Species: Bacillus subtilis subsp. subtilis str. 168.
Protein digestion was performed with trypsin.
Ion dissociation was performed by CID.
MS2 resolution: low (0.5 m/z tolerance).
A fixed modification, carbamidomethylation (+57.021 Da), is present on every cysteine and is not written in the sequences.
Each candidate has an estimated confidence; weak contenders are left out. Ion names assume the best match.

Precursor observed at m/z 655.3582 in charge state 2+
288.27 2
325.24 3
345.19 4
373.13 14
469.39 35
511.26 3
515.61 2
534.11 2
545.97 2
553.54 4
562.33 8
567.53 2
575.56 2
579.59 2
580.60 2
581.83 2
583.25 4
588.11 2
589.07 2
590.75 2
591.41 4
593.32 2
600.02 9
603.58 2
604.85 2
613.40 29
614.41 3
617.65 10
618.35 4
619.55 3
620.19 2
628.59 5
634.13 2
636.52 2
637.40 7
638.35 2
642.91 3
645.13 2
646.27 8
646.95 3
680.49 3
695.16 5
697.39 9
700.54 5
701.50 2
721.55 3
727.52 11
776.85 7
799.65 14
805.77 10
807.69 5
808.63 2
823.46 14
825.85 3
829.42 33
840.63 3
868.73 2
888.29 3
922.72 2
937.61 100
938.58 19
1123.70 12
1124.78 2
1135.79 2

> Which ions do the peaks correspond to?
y2 at 288.27 | a4 at 345.19 | b4 at 373.13 | y8 2+ at 469.39 | b6 at 583.25 | y5 at 613.40 | y5 iso1 at 614.41 | precursor-H2O 2+ at 646.27 | b7-NH3 at 680.49 | b7 at 697.39 | y6 at 727.52 | y7-NH3 at 823.46 | y7 at 840.63 | y8 at 937.61 | y8 iso1 at 938.58 | y10 at 1123.70 | y10 iso1 at 1124.78 | b11 at 1135.79

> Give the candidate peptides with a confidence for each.
SVGEPLNPEVIR (near certain)

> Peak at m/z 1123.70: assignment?
For m/z 1123.70, the assignment is y10: the last 10 residues (GEPLNPEVIR), charge 1+.